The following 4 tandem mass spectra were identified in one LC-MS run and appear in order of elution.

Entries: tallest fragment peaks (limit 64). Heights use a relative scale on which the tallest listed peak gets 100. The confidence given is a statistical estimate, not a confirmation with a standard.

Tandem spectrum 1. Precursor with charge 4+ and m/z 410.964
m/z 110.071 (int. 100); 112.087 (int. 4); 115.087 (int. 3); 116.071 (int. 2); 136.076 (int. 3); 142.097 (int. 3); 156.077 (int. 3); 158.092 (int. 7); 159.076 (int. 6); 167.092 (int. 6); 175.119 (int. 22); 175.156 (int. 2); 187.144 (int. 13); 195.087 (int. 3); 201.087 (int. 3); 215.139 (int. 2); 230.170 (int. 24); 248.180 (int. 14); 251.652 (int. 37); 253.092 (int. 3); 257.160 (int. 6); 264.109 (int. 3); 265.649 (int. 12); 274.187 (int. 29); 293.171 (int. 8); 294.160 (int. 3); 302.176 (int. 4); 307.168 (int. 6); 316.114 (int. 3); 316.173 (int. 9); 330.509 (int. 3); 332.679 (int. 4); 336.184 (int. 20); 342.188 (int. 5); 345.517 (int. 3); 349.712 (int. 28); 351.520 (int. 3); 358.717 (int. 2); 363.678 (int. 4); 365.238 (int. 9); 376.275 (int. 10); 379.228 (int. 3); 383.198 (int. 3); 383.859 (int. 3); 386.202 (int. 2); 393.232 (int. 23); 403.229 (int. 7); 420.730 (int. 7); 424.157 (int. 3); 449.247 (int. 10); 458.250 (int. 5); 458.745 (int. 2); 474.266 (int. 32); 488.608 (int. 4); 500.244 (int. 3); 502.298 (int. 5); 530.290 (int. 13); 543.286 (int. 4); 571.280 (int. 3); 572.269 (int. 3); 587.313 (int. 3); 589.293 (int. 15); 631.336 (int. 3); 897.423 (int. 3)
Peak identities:
175.119 y1 +R
274.187 y2 +V
403.229 y3 +E
474.266 y4 +A
589.293 y5 +N(+0.98)
363.678 y6++ +H
897.423 y8 +NG
393.232 b1 +(+229.16)-Y
530.290 b2 +H
265.649 b2++
631.336 b3 +T
316.173 b3++
458.250 b6++ +ING
351.520 b7+++ +H
158.092 y1-NH3
257.160 y2-NH3
386.202 y3-NH3
571.280 y5-H2O
572.269 y5-NH3
307.168 b3-H2O++
420.730 b5-H2O++
365.238 a1
502.298 a2
167.092 internal-GH-CO
187.144 internal-TI-CO
195.087 internal-GH
201.087 internal-AE
215.139 internal-TI
253.092 internal-HN(+0.98)
316.114 internal-N(+0.98)AE
424.157 internal-NGHN(+0.98)
110.071 Imm-H
112.087 Imm-R-NH3
136.076 Imm-Y
230.170 intact tag
Top candidate: (+229.16)-YHTINGHN(+0.98)AEVR
Confidence in the match: 0.99

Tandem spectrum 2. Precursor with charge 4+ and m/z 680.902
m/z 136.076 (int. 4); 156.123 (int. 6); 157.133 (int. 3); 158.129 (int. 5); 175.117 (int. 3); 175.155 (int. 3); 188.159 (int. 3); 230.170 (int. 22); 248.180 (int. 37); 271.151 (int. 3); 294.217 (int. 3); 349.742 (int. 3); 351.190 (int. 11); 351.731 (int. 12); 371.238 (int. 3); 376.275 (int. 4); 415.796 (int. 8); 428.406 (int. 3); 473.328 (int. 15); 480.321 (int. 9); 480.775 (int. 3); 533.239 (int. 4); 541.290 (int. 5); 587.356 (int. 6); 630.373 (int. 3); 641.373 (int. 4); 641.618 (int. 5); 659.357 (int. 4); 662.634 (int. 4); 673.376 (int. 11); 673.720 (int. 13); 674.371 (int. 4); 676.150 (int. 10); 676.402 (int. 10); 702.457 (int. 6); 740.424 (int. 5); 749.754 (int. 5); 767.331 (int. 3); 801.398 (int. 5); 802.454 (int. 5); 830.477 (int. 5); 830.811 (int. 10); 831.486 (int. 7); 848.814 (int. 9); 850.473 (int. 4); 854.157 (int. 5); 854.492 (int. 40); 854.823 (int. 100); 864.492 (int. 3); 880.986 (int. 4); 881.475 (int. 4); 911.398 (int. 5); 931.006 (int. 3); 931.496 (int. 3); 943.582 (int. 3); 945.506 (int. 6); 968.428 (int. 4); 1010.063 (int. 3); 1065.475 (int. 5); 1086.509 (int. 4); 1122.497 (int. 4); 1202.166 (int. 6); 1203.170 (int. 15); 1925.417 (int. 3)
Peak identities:
376.275 y1 +K(+229.16)
473.328 y2 +P
415.796 y3++ +K(+229.16)
480.321 y4++ +E
587.356 y9+++
630.373 y10+++ +E
673.376 y11+++ +E
294.217 b1++ +(+229.16)-K(+229.16)
702.457 b2 +D
351.731 b2++
831.486 b3 +E
480.775 b4++ +E
880.986 b9++
945.506 b10++ +E
749.754 b11+++ +K(+229.16)
676.150 precursor-H2O++++
676.402 precursor-NH3++++
230.170 intact tag
Top candidate: (+229.16)-K(+229.16)DEEGQK(+229.16)EEEK(+229.16)PK(+229.16) selected as M+1
Confidence in the match: 0.99

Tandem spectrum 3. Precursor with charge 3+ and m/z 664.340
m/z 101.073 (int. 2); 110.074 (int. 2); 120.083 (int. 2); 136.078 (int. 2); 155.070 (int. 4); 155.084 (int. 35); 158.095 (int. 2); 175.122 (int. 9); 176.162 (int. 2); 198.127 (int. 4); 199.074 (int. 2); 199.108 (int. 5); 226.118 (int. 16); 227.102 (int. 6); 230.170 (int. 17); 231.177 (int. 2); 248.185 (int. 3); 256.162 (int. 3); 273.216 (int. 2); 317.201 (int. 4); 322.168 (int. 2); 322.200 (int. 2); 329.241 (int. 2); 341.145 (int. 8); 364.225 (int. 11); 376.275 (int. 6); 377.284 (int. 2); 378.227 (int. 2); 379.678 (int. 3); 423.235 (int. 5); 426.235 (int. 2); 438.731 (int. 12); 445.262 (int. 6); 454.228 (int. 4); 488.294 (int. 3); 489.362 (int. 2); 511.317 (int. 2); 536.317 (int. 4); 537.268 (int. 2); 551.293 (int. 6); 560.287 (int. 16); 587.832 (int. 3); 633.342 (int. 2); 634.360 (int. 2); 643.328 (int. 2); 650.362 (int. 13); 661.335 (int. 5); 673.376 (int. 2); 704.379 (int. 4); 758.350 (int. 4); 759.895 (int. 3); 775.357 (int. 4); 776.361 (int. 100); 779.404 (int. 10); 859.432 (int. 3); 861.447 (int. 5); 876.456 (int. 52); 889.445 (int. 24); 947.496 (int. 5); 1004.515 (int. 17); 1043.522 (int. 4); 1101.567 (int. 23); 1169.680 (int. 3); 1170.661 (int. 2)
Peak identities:
423.235 y3 +TFR
536.317 y4 +L
650.362 y5 +N
779.404 y6 +E
876.456 y7 +P
438.731 y7++
947.496 y8 +A
1004.515 y9 +G
1101.567 y10 +P
551.293 y10++
317.201 b1 +(+229.16)-S
445.262 b2 +Q
560.287 b3 +D
661.335 b4 +T
776.361 b5 +D
889.445 b6 +L
1043.522 b8 +PG
158.095 y1-NH3
859.432 y7-NH3
643.328 b4-H2O
758.350 b5-H2O
633.342 a4
861.447 a6
199.108 internal-PE-CO
226.118 internal-PGA
227.102 internal-PE
341.145 internal-PEN
454.228 internal-PENL
230.170 intact tag
Top candidate: (+229.16)-SQDTDLPGAPENLTFR selected as M+1
Confidence in the match: 0.99

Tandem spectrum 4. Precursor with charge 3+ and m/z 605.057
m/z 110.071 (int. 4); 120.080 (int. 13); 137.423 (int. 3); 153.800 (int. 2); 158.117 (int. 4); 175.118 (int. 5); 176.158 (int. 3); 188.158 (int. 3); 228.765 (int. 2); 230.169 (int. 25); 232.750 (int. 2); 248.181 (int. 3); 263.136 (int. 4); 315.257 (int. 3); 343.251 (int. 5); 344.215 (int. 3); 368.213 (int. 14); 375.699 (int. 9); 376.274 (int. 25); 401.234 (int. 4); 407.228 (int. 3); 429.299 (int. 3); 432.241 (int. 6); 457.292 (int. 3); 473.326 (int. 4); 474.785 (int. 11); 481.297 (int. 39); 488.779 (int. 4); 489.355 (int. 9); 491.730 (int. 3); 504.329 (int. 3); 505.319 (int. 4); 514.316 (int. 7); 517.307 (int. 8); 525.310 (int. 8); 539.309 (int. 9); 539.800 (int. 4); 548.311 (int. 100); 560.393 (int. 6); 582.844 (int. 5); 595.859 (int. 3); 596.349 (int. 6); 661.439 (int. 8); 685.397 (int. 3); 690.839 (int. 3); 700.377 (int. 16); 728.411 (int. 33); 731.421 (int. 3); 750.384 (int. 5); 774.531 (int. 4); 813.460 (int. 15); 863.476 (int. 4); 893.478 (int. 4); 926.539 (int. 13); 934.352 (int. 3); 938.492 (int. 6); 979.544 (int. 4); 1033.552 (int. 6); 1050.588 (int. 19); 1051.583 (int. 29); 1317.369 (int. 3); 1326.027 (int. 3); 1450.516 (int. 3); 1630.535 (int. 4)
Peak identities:
376.274 y1 +K(+229.16)
489.355 y2 +I
560.393 y3 +A
661.439 y4 +T
774.531 y5 +L
344.215 b1 +(+229.16)-N
457.292 b2 +L
700.377 b4 +QN(+0.98)
813.460 b5 +L
926.539 b6 +L
429.299 a2
230.169 intact tag
Top candidate: (+229.16)-NLQN(+0.98)LLILTAIK(+229.16)
Confidence in the match: 0.90
Alternative assignments: (+229.16)-NLQ(+0.98)NLLILTAIK(+229.16) (prob. 0.10)
These differ only in where the modification sits.

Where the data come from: The sample was prepared from Gallus gallus. The study examines how reticuloendotheliosis virus infection changes the proteome of the chicken bursa of Fabricius over time. Uninfected control chickens were compared with chickens 7, 14, 21 and 28 days after intraperitoneal infection, three chickens per group, using TMT labelling with all groups pooled in each multiplexed set. Sample details: strain: specific-pathogen-free chicken; material: bursa of Fabricius; fraction: 5. Enzyme used for proteolysis: trypsin. The instrument in this experiment was Q Exactive Plus; ions were fragmented by HCD.